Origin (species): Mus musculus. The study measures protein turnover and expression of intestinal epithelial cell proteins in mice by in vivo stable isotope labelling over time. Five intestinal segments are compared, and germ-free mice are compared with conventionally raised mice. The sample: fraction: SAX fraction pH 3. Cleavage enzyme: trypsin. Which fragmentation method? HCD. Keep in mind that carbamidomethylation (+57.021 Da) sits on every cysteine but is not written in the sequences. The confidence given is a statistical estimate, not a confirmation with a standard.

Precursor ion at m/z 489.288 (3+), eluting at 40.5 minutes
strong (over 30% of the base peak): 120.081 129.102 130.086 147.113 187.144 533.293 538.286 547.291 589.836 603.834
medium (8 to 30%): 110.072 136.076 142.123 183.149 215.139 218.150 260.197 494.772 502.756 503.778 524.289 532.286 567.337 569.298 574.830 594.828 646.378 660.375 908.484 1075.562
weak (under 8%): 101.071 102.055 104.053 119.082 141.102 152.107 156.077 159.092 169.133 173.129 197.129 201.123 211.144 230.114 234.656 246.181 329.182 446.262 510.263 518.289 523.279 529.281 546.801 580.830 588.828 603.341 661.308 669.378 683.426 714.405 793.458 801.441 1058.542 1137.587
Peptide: SRRIAFSTSSLLK (90%)
Formula: C64H112N20O19; Monoisotopic mass: 1464.8413 Da; Share of listed intensity explained: 56%; Cleavages seen: 4 of 12; Order taken from the database: S1-S9
Interpreted peaks:
mz,ion
147.113,y1
260.197,y2
187.144,y3^2
503.778,b9^2
547.291,b10^2
603.834,b11^2
660.375,b12^2
129.102,y1-18
130.086,y1-17
567.337,b5-17
714.405,b6-17
801.441,b7-17
494.772,b9-18^2
1075.562,b10-18
538.286,b10-18^2
594.828,b11-18^2
173.129,internal-SL-28
201.123,internal-SL
120.081,immonium F